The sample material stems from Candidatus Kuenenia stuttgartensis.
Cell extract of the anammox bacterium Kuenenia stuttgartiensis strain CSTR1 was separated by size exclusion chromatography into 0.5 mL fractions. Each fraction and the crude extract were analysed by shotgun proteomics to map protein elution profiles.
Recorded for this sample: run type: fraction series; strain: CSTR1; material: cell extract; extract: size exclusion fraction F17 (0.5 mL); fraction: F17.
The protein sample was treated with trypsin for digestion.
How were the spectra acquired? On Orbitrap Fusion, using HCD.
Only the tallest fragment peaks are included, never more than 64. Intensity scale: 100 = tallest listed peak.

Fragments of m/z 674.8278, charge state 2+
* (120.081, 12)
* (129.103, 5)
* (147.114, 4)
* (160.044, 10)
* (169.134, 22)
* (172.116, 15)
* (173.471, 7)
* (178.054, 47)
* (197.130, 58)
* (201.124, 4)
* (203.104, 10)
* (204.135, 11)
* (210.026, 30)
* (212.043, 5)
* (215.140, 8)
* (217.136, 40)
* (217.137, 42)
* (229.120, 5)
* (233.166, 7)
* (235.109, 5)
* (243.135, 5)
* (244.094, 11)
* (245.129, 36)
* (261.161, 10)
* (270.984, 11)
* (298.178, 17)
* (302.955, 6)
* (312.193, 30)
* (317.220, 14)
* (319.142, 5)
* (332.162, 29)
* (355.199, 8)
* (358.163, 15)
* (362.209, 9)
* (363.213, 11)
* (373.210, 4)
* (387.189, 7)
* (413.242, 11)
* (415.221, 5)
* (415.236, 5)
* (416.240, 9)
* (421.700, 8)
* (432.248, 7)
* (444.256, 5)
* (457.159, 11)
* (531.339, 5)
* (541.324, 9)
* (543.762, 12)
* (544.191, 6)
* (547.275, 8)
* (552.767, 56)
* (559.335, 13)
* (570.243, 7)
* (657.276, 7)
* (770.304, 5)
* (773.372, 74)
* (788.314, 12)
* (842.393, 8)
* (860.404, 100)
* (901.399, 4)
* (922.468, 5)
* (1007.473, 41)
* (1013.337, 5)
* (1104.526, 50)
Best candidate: MLPFSPEDDIGK (0.99)
Modifications: none
Formula: C60H93N13O20S
Error: +2.2 ppm
Intensity explained: 57%
Protein: Peptidyl-prolyl cis-trans isomerase ppiD (psrA, Q1Q5X6)
Neutral mass: 1347.641 Da
Order taken from the database: M1-L2, P6-E7
Peak assignments: 120.081 (imm F), 129.103 (y1-H2O), 147.114 (y1), 201.124 (internal DI-CO), 204.135 (y2), 217.136 (internal PF-CO), 217.137 (a2), 229.120 (internal DI), 235.109 (internal FS), 245.129 (internal PF), 317.220 (y3), 332.162 (internal PFS), 387.189 (y7 2+), 415.221 (y4-NH3), 421.700 (y8-H2O 2+), 432.248 (y4), 457.159 (internal PEDD), 543.762 (y10-H2O 2+), 547.275 (y5), 552.767 (y10 2+), 570.243 (internal PEDDI), 773.372 (y7), 842.393 (y8-H2O), 860.404 (y8), 1007.473 (y9), 1104.526 (y10)